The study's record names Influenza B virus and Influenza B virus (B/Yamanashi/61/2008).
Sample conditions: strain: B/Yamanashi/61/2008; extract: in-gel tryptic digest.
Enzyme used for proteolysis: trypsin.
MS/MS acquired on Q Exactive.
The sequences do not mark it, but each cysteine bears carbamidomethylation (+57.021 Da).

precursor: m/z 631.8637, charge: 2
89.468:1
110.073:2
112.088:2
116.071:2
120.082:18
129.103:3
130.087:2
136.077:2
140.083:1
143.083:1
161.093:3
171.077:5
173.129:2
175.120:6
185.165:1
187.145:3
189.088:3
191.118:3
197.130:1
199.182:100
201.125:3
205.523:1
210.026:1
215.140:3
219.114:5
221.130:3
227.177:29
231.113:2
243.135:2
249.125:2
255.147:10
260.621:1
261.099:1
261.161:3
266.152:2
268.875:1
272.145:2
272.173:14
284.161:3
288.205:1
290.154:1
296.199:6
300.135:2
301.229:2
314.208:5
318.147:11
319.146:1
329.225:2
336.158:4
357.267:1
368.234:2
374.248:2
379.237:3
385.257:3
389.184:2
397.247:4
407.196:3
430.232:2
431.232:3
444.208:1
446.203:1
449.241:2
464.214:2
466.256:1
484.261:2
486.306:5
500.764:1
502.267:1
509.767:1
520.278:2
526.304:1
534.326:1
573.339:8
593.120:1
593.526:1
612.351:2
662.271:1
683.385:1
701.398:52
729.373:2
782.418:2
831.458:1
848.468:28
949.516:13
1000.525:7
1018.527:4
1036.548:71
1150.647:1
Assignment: LISTFAGSTIPR, probability 0.50 / LISTFAGSTLPR, probability 0.50
Annotated peaks, assuming the first: 112.088 = immonium R-NH3; 120.082 = immonium F; 161.093 = int ST-CO; 171.077 = int ST-H2O; 173.129 = int IS-CO; 175.120 = y1; 187.145 = int TI-CO; 189.088 = int ST; 191.118 = int FA-CO; 197.130 = int TI-H2O; 199.182 = a2; 201.125 = int IS; 215.140 = int TI; 219.114 = int FA; 221.130 = int TF-CO; 227.177 = b2; 231.113 = int TF-H2O; 249.125 = int TF; 255.147 = y2-NH3; 272.173 = y2; 296.199 = b3-H2O; 314.208 = b3; 318.147 = int STF-H2O; 336.158 = int STF; 368.234 = y3-NH3; 385.257 = y3; 397.247 = b4-H2O; 407.196 = int STFA; 449.241 = int ISTF; 466.256 = y9-H2O^2; 486.306 = y4; 509.767 = y10-H2O^2; 573.339 = y5; 612.351 = y6-H2O; 683.385 = y7-H2O; 701.398 = y7; 848.468 = y8; 949.516 = y9; 1036.548 = y10